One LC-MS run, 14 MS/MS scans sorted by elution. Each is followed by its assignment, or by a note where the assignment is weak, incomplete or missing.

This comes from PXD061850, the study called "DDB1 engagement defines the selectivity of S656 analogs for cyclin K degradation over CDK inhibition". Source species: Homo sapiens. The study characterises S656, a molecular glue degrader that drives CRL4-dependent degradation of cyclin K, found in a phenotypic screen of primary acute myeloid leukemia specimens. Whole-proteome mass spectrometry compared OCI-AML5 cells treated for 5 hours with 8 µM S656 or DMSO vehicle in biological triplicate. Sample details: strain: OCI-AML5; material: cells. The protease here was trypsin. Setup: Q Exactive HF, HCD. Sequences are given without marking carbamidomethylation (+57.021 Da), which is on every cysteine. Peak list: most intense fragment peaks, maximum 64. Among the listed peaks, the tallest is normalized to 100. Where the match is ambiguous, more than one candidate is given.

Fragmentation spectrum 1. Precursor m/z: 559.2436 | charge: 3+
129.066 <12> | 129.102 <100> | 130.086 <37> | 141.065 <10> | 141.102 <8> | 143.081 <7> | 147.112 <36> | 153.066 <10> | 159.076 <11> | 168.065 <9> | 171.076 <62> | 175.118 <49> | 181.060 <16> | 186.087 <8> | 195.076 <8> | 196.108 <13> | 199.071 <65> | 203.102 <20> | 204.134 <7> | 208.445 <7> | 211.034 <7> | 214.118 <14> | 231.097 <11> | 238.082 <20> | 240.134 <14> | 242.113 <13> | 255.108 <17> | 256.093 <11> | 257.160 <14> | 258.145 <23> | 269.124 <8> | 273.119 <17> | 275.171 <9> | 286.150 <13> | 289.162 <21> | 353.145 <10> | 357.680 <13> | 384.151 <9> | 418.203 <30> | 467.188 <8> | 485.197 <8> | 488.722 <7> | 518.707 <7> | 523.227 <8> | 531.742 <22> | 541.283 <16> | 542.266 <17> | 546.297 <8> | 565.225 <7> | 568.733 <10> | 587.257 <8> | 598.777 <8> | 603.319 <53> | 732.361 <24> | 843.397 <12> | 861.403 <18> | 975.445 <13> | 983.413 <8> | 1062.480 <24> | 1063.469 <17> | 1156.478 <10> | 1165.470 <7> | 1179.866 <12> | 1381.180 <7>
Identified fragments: 175.12 (y1+ +R); 289.16 (y2+ +N); 418.20 (y3+ +E); 546.30 (y4+ +K); 603.32 (y5+ +G); 732.36 (y6+ +E); 861.40 (y7+ +E); 975.45 (y8+ +N); 1062.48 (y9+ +S); 531.74 (y9++); 199.07 (b2+ +[+26.0157]-DG); 256.09 (b3+ +G); 384.15 (b4+ +Q); 485.20 (b5+ +T); 357.68 (y6-H2O++); 843.40 (y7-H2O+); 523.23 (y9-NH3++); 587.26 (y10-H2O++); 181.06 (b2-H2O+); 238.08 (b3-H2O+); 467.19 (b5-H2O+); 171.08 (a2+); 186.09 (internal GQ); 203.10 (internal TE-CO); 231.10 (internal TE); 240.13 (internal KE-H2O); 258.15 (internal KE)
Likeliest peptide: [+26.0157]-DGGQTESNEEGKENR
Reliability: probable, 85%
Could also be: none
Modifications: an acetaldehyde adduct on the N-terminus; Error: +0.5 ppm; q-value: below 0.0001

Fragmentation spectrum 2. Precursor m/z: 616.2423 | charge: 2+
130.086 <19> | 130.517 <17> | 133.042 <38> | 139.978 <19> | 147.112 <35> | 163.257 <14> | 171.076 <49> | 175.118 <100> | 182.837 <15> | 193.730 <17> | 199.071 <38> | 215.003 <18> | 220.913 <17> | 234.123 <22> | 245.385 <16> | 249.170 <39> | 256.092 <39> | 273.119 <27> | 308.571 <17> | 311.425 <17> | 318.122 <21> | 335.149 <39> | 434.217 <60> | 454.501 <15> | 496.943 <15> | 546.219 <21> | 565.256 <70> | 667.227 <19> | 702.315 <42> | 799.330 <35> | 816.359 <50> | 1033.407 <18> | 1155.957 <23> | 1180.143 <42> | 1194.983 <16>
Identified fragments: 175.12 (y1+ +R); 335.15 (y2+ +C); 434.22 (y3+ +V); 565.26 (y4+ +M); 702.32 (y5+ +H); 816.36 (y6+ +N); 1033.41 (y8+ +GC); 199.07 (b2+ +[+26.0157]-DG); 256.09 (b3+ +G); 667.23 (b6+ +CNH); 318.12 (y2-NH3+); 799.33 (y6-NH3+); 171.08 (a2+); 133.04 (immonium C(cam))
Likeliest peptide: [+26.0157]-DGGCNHMVCR
Reliability: probable, 90%
Could also be: none
Modifications: an acetaldehyde adduct on the N-terminus; Error: +0.7 ppm; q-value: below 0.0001

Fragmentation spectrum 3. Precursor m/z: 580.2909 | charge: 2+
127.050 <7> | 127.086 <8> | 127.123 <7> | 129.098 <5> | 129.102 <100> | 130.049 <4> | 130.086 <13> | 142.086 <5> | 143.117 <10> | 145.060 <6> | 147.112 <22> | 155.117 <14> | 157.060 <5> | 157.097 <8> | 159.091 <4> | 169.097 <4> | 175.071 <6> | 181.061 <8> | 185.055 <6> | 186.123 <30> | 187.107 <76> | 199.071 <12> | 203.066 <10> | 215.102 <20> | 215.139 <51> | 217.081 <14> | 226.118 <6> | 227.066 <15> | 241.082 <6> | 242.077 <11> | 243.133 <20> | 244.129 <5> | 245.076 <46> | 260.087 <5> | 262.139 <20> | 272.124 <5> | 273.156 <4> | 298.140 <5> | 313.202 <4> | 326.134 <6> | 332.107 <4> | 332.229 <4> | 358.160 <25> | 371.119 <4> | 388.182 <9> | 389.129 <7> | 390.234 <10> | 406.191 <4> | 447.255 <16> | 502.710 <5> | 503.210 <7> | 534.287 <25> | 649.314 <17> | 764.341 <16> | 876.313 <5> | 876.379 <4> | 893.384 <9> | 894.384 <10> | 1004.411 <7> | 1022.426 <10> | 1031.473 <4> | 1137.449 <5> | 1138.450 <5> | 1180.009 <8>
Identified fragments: none
Likeliest peptide: none found

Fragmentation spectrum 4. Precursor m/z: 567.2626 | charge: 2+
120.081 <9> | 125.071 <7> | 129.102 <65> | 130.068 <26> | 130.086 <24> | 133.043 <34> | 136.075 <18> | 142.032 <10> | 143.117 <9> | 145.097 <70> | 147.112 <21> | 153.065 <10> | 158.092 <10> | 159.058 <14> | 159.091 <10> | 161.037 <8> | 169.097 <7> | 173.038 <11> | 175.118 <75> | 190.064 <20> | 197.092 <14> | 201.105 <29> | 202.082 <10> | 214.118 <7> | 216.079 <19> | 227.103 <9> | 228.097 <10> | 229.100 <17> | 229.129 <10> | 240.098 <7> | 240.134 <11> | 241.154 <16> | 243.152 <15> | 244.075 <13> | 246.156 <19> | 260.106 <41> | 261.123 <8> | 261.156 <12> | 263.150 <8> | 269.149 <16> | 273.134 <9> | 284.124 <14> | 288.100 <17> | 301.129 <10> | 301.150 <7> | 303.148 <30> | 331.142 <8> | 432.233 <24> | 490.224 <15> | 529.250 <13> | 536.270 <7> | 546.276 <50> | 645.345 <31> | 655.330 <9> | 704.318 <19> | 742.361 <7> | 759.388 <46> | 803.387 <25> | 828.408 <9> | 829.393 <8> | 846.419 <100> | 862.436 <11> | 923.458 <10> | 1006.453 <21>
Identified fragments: 175.12 (y1+ +R); 246.16 (y2+ +A); 432.23 (y3+ +W); 546.28 (y4+ +N); 645.35 (y5+ +V); 759.39 (y6+ +N); 846.42 (y7+ +S); 1006.45 (y8+ +C); 288.10 (b2+ +[+26.0157]-TC); 158.09 (y1-NH3+); 229.13 (y2-NH3+); 529.25 (y4-NH3+); 742.36 (y6-NH3+); 828.41 (y7-H2O+); 829.39 (y7-NH3+); 260.11 (a2+); 301.15 (internal SNV); 133.04 (immonium C(cam)); 159.09 (immonium W)
Likeliest peptide: [+26.0157]-TCSNVNWAR
Reliability: probable, 85%
Could also be: none
Modifications: an acetaldehyde adduct on the N-terminus; Error: +2.0 ppm; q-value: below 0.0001

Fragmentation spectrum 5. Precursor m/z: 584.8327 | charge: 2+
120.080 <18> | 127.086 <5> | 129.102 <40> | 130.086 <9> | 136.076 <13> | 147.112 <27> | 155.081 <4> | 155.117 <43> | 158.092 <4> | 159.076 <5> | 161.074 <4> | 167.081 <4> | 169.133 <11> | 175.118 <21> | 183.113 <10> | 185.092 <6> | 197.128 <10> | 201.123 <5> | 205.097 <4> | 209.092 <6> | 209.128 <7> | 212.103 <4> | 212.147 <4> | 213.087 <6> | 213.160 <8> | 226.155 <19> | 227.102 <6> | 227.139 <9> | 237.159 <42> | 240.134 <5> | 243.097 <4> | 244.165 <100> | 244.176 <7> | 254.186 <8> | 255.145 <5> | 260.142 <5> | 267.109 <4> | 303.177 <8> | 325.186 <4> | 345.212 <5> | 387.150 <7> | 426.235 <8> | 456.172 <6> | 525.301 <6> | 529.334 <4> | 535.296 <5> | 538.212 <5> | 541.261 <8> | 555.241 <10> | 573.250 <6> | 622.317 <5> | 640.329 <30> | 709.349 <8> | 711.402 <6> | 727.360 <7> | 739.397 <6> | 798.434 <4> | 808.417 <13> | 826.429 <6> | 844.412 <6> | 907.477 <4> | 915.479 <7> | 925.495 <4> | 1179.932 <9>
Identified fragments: 147.11 (y1+ +K); 244.17 (y2+ +P); 529.33 (y5+ +VSV); 915.48 (y9+); 254.19 (b2+ +[+26.0157]-VK); 426.24 (b4+ +GD); 525.30 (b5+ +V); 640.33 (b6+ +D); 739.40 (b7+ +V); 826.43 (b8+ +S); 925.50 (b9+ +V); 129.10 (y1-H2O+); 130.09 (y1-NH3+); 226.16 (y2-H2O+); 227.14 (y2-NH3+); 237.16 (b2-NH3+); 622.32 (b6-H2O+); 808.42 (b8-H2O+); 711.40 (a7+); 798.43 (a8+); 169.13 (internal VP-CO); 197.13 (internal VP); 387.15 (internal GDVD)
Likeliest peptide: [+26.0157]-VKGDVDVSVPK
Reliability: probable, 85%
Could also be: none
Modifications: an acetaldehyde adduct on the N-terminus; Error: +0.8 ppm; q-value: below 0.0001

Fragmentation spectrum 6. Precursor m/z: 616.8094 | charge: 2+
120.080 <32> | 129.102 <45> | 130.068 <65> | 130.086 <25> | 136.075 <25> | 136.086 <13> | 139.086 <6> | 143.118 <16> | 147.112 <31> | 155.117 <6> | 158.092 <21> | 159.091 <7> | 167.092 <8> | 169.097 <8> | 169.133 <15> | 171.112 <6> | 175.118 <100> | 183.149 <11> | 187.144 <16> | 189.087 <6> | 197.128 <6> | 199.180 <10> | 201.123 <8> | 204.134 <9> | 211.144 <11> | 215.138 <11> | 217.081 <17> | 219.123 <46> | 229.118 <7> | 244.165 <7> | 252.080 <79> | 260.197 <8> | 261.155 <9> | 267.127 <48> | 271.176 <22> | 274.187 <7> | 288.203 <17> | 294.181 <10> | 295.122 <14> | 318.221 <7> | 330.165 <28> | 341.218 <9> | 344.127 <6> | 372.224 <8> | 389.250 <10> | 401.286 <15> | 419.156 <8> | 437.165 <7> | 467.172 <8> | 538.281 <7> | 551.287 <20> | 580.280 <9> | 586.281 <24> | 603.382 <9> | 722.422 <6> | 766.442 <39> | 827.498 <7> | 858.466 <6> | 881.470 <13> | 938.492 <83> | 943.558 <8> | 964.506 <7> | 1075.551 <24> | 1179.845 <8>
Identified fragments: 175.12 (y1+ +R); 288.20 (y2+ +L); 389.25 (y3+ +T); 603.38 (y5+ +TL); 766.44 (y6+ +Y); 881.47 (y7+ +D); 938.49 (y8+ +G); 1075.55 (y9+ +H); 538.28 (y9++); 295.12 (b2+ +[+26.0157]-MH); 467.17 (b4+ +GD); 158.09 (y1-NH3+); 271.18 (y2-NH3+); 372.22 (y3-NH3+); 130.07 (a1+); 267.13 (a2+); 187.14 (internal TL-CO); 197.13 (internal TL-H2O); 215.14 (internal TL); 437.17 (internal GDYT); 136.08 (immonium Y)
Likeliest peptide: [+26.0157]-MHGDYTLTLR
Reliability: probable, 90%
Could also be: none
Modifications: an acetaldehyde adduct on the N-terminus; Error: +1.9 ppm; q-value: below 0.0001

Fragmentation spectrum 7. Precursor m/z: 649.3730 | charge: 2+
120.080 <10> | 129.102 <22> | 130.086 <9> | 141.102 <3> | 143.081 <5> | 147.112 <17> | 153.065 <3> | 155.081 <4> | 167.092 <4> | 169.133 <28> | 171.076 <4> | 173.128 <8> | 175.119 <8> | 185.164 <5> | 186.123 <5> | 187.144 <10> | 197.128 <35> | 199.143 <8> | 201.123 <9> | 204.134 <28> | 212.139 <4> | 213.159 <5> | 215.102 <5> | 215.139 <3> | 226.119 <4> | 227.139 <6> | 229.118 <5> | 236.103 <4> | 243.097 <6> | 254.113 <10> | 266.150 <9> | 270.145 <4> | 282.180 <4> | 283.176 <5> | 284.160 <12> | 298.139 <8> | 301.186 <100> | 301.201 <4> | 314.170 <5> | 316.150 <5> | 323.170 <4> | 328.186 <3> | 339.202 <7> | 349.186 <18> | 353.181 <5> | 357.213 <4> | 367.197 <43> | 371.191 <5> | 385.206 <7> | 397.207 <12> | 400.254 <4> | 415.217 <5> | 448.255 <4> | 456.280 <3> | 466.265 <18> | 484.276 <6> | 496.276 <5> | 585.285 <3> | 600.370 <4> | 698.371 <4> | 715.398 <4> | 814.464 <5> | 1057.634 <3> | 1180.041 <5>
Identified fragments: 147.11 (y1+ +K); 204.13 (y2+ +G); 301.19 (y3+ +P); 400.25 (y4+ +V); 600.37 (y6+ +LS); 715.40 (y7+ +D); 814.46 (y8+ +V); 197.13 (b2+ +[+26.0157]-LG); 284.16 (b3+ +S); 385.21 (b4+ +T); 484.28 (b5+ +V); 698.37 (b7+ +VD); 129.10 (y1-H2O+); 130.09 (y1-NH3+); 186.12 (y2-H2O+); 283.18 (y3-H2O+); 266.15 (b3-H2O+); 367.20 (b4-H2O+); 466.27 (b5-H2O+); 169.13 (a2+); 357.21 (a4+); 456.28 (a5+); 155.08 (internal PG); 173.13 (internal TV-CO); 199.14 (internal VV); 201.12 (internal TV); 215.10 (internal VD); 229.12 (internal DL); 298.14 (internal DLS-H2O); 314.17 (internal VVD); 316.15 (internal DLS); 328.19 (internal VDL); 415.22 (internal TVVD)
Likeliest peptide: [+26.0157]-LGSTVVDLSVPGK
Reliability: probable, 90%
Could also be: none
Modifications: an acetaldehyde adduct on the N-terminus; Error: +1.9 ppm; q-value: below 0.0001

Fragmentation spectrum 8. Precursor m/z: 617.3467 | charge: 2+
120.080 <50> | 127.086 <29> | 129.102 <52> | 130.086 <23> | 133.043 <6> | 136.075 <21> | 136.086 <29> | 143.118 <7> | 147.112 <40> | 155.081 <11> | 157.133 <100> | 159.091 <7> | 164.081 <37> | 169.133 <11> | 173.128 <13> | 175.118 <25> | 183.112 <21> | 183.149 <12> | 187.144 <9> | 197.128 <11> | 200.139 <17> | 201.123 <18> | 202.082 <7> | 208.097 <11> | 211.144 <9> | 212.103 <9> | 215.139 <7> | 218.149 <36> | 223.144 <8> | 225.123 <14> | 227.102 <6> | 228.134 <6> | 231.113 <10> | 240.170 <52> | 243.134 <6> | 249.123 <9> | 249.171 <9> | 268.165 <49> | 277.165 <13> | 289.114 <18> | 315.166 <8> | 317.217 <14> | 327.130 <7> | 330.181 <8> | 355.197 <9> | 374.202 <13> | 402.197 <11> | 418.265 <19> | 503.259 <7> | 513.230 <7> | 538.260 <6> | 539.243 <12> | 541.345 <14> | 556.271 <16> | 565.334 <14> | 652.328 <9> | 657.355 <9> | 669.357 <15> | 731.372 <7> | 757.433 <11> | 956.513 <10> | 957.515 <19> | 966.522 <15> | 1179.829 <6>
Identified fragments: 147.11 (y1+ +K); 218.15 (y2+ +A); 317.22 (y3+ +V); 418.27 (y4+ +T); 565.33 (y5+ +F); 966.52 (y9+); 268.17 (b2+ +[+26.0157]-LQ); 355.20 (b3+ +S); 556.27 (b5+ +SN); 669.36 (b6+ +I); 129.10 (y1-H2O+); 130.09 (y1-NH3+); 200.14 (y2-H2O+); 201.12 (y2-NH3+); 538.26 (b5-H2O+); 539.24 (b5-NH3+); 652.33 (b6-NH3+); 240.17 (a2+); 289.11 (internal SSN); 315.17 (internal SNI); 402.20 (internal SSNI); 120.08 (immonium F)
Likeliest peptide: [+26.0157]-LQSSNIFTVAK
Reliability: probable, 90%
Could also be: none
Modifications: an acetaldehyde adduct on the N-terminus; Error: +1.9 ppm; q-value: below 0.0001

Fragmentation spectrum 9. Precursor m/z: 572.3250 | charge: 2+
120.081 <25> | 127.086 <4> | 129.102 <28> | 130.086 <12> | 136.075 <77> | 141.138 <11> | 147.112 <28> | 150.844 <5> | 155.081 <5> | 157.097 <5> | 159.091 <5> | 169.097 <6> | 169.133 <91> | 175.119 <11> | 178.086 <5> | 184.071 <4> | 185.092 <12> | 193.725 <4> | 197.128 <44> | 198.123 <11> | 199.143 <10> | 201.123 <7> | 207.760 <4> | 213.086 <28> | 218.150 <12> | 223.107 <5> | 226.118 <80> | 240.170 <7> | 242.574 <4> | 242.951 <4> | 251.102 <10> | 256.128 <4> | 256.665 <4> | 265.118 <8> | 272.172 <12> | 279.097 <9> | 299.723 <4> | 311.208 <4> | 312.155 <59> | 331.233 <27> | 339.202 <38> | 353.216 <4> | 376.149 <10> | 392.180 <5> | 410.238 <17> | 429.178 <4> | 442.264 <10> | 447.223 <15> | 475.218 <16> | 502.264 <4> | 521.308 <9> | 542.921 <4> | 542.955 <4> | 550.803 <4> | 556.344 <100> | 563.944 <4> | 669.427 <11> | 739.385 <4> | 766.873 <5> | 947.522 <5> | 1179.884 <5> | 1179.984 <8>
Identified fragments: 147.11 (y1+ +K); 218.15 (y2+ +A); 331.23 (y3+ +L); 556.34 (y5+ +PQ); 669.43 (y6+ +I); 947.52 (y8+ +DY); 197.13 (b2+ +[+26.0157]-VA); 312.16 (b3+ +D); 475.22 (b4+ +Y); 129.10 (y1-H2O+); 130.09 (y1-NH3+); 201.12 (y2-NH3+); 442.26 (y4-NH3+); 169.13 (a2+); 447.22 (a4+); 198.12 (internal PQ-CO); 226.12 (internal PQ); 251.10 (internal DY-CO); 279.10 (internal DY); 339.20 (internal IPQ); 392.18 (internal DYI); 410.24 (internal PQLA); 502.26 (internal YIPQ); 136.08 (immonium Y)
Likeliest peptide: [+26.0157]-VADYIPQLAK
Reliability: probable, 90%
Could also be: none
Modifications: an acetaldehyde adduct on the N-terminus; Error: +1.6 ppm; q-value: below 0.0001

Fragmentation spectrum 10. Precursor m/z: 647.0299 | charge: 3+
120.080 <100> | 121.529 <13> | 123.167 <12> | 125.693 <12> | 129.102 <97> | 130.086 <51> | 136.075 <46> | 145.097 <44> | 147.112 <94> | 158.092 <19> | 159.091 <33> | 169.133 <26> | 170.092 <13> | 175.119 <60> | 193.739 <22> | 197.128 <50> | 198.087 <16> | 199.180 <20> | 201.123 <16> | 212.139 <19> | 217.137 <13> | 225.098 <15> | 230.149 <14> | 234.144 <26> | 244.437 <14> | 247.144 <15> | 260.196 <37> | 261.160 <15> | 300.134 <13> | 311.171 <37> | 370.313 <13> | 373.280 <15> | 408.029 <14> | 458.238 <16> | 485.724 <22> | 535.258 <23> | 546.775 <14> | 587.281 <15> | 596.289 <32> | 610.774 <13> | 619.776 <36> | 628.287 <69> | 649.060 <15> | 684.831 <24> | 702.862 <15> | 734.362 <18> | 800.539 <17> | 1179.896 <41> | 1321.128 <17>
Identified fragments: 147.11 (y1+ +K); 260.20 (y2+ +L); 373.28 (y3+ +I); 212.14 (b2+ +[+26.0157]-KG); 485.72 (b9++); 535.26 (b10++ +V); 628.29 (b12++ +AD); 684.83 (b13++ +L); 734.36 (b14++ +V); 129.10 (y1-H2O+); 130.09 (y1-NH3+); 619.78 (b12-NH3++)
Likeliest peptide: [+26.0157]-KGTM[+15.9949]TTGHNVADLVVILK
Reliability: favoured, 65%
Could also be: none

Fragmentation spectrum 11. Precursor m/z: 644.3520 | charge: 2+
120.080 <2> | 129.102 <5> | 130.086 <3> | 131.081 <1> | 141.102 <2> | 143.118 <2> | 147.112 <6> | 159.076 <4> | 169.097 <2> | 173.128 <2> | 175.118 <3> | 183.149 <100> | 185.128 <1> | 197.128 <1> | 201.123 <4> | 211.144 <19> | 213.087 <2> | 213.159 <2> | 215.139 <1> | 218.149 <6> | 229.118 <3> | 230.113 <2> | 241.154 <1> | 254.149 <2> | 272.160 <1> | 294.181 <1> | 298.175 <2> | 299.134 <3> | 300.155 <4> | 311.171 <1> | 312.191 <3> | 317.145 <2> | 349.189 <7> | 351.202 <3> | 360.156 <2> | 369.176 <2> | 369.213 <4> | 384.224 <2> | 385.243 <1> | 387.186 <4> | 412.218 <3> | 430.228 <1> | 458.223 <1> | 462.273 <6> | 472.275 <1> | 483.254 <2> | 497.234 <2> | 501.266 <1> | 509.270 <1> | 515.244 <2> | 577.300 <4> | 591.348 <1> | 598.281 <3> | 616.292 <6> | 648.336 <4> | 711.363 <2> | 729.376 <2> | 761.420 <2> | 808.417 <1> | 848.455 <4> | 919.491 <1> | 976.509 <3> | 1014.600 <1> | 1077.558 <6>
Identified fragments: 147.11 (y1+ +K); 218.15 (y2+ +A); 349.19 (y3+ +M); 462.27 (y4+ +I); 577.30 (y5+ +D); 648.34 (y6+ +A); 761.42 (y7+ +L); 848.46 (y8+ +S); 919.49 (y9+ +A); 976.51 (y10+ +G); 1077.56 (y11+ +T); 211.14 (b2+ +[+26.0157]-AI); 312.19 (b3+ +T); 369.21 (b4+ +G); 129.10 (y1-H2O+); 130.09 (y1-NH3+); 201.12 (y2-NH3+); 294.18 (b3-H2O+); 351.20 (b4-H2O+); 509.27 (b6-H2O+); 808.42 (b9-H2O+); 183.15 (a2+); 131.08 (internal TG-CO); 159.08 (internal TG); 185.13 (internal LA); 197.13 (internal IT-H2O); 215.14 (internal IT); 229.12 (internal DI); 230.11 (internal TGA); 254.15 (internal ITG-H2O); 272.16 (internal ITG); 300.16 (internal LAD); 317.15 (internal TGAS); 360.16 (internal DIM); 387.19 (internal SLAD)
Likeliest peptide: [+26.0157]-AITGASLADIMAK
Reliability: probable, 85%
Could also be: none
Modifications: an acetaldehyde adduct on the N-terminus; Error: -0.8 ppm; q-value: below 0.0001

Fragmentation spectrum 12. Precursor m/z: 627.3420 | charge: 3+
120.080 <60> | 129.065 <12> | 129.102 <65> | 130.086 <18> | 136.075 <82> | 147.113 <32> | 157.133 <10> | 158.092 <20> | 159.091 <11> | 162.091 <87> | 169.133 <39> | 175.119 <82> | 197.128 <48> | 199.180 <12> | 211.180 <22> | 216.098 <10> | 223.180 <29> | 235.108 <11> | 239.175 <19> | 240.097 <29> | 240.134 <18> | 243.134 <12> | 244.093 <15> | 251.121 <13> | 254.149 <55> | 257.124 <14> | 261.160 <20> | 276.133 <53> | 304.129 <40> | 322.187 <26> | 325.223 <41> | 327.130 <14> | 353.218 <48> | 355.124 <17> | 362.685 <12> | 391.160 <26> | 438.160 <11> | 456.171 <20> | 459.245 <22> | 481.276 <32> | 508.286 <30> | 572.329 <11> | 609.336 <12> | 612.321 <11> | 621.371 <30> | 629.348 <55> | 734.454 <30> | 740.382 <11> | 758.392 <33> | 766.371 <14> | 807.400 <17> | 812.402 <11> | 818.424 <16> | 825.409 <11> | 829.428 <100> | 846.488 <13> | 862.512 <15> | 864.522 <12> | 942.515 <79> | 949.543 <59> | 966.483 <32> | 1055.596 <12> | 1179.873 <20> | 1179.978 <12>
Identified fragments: 175.12 (y1+ +R); 322.19 (y2+ +F); 459.25 (y3+ +H); 572.33 (y4+ +L); 629.35 (y5+ +G); 758.39 (y6+ +E); 829.43 (y7+ +A); 942.52 (y8+ +L); 1055.60 (y9+ +I); 197.13 (b2+ +[+26.0157]-IG); 254.15 (b3+ +G); 353.22 (b4+ +V); 481.28 (b5+ +Q); 609.34 (b6+ +Q); 825.41 (b8+ +DT); 158.09 (y1-NH3+); 612.32 (y5-NH3+); 740.38 (y6-H2O+); 812.40 (y7-NH3+); 807.40 (b8-H2O+); 169.13 (a2+); 325.22 (a4+); 216.10 (internal QD-CO); 244.09 (internal QD); 257.12 (internal QQ); 120.08 (immonium F)
Likeliest peptide: [+26.0157]-IGGVQQDTILAEGLHFR
Reliability: probable, 90%
Could also be: none
Modifications: an acetaldehyde adduct on the N-terminus; Error: +4.8 ppm; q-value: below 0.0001

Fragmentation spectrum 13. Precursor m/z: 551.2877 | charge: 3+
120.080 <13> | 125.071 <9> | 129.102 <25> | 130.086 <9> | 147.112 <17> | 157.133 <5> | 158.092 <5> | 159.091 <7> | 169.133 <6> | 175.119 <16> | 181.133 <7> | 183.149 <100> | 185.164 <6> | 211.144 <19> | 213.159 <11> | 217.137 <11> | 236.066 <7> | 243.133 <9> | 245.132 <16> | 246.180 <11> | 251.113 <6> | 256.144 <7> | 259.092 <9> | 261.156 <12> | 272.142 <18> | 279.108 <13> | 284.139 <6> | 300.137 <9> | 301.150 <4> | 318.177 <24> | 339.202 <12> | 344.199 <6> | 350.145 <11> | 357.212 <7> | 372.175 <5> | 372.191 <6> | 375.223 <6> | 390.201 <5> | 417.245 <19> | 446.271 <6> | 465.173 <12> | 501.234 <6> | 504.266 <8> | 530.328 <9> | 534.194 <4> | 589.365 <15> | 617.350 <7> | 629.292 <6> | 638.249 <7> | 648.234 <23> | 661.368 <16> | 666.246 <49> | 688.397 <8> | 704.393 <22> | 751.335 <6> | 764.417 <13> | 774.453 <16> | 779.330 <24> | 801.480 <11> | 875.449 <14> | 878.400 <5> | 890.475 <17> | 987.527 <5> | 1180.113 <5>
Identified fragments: 147.11 (y1+ +K); 261.16 (y2+ +N); 318.18 (y3+ +G); 417.25 (y4+ +V); 530.33 (y5+ +L); 661.37 (y6+ +M); 774.45 (y7+ +I); 279.11 (b2+ +[+26.0157]-DH); 350.15 (b3+ +A); 465.17 (b4+ +D); 666.25 (b6+ +SN); 779.33 (b7+ +I); 878.40 (b8+ +V); 129.10 (y1-H2O+); 130.09 (y1-NH3+); 301.15 (y3-NH3+); 534.19 (b5-H2O+); 648.23 (b6-H2O+); 251.11 (a2+); 638.25 (a6+); 751.34 (a7+); 344.20 (internal VIM)
Likeliest peptide: [+26.0157]-DHADSNIVIMLVGNK
Reliability: probable, 90%
Could also be: none
Modifications: an acetaldehyde adduct on the N-terminus; Error: +0.8 ppm; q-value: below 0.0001

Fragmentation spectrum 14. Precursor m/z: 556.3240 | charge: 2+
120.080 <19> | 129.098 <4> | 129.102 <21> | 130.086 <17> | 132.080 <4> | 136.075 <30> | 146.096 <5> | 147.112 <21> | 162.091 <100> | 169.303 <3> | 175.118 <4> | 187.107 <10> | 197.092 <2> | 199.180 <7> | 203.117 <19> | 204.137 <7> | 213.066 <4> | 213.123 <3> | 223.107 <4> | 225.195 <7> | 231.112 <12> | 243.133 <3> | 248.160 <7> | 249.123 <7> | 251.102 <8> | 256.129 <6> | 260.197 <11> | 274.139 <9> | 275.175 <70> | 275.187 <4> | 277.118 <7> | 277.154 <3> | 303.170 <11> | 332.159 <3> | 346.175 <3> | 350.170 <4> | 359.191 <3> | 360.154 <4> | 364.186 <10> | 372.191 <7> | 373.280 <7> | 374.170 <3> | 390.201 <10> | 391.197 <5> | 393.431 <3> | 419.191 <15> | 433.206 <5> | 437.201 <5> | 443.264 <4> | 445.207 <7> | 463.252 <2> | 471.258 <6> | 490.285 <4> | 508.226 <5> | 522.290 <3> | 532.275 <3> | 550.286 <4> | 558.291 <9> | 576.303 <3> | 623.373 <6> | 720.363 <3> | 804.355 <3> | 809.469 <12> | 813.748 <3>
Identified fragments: 147.11 (y1+ +K); 260.20 (y2+ +L); 373.28 (y3+ +L); 623.37 (y5+ +SY); 809.47 (y7+ +SV); 303.17 (b2+ +[+26.0157]-LY); 390.20 (b3+ +S); 576.30 (b5+ +VS); 129.10 (y1-H2O+); 130.09 (y1-NH3+); 372.19 (b3-H2O+); 471.26 (b4-H2O+); 558.29 (b5-H2O+); 275.18 (a2+); 256.13 (internal SVS-H2O); 274.14 (internal SVS); 332.16 (internal YSV-H2O); 346.18 (internal SYL-H2O); 350.17 (internal YSV); 364.19 (internal SYL); 437.20 (internal YSVS); 463.25 (internal VSYL); 136.08 (immonium Y)
Likeliest peptide: [+26.0157]-LYSVSYLLK
Reliability: probable, 90%
Could also be: none
Modifications: an acetaldehyde adduct on the N-terminus; Error: +0.9 ppm; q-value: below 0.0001